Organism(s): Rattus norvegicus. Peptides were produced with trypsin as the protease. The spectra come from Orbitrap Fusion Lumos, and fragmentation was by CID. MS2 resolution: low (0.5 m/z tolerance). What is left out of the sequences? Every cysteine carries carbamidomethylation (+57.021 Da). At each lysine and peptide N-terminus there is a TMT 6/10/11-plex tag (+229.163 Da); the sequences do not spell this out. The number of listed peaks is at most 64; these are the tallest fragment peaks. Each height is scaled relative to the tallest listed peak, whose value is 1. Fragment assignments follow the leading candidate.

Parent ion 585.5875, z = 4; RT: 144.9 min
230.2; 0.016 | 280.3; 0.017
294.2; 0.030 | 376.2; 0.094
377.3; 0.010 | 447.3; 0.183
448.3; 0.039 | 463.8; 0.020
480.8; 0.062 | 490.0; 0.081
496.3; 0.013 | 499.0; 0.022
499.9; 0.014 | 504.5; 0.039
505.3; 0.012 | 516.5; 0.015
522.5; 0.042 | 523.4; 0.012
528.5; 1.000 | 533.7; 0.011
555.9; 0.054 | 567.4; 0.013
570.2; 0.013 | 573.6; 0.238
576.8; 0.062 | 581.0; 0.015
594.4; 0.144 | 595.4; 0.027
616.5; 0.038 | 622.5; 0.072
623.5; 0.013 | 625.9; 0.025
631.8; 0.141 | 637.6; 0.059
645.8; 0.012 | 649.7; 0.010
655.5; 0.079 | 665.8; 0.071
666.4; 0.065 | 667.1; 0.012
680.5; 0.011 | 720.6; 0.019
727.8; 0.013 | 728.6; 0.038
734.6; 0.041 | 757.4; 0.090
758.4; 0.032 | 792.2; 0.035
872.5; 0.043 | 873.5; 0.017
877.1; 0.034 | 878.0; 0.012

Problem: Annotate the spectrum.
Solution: y1 +K 376.2, y2 +A 447.3, y3 +F 594.4, y4 +Y 757.4, y5 +D 872.5, y13(2+) 877.1, b1(2+) +K 294.2, b4(2+) +PLE 463.8, b6(2+) +AL 555.9, b7(2+) +Y 637.6, b8(2+) +G 665.8, b9(2+) +H 734.6, b9(3+) 490.0, b10(3+) +D 528.5, b12(3+) +YF 631.8, y1 M+1 377.3, y2 M+1 448.3, y3 M+1 595.4, y4 M+1 758.4, y5 M+1 873.5

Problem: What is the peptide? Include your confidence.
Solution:
  KPLEALYGHDYFAK (0.99)

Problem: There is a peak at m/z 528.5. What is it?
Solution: At m/z 528.5 the ion is b10(3+), which denotes the first 10 residues (KPLEALYGHD), charge 3+.

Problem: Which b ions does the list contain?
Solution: b1, b4, b6, b7, b8, b9, b10 and b12.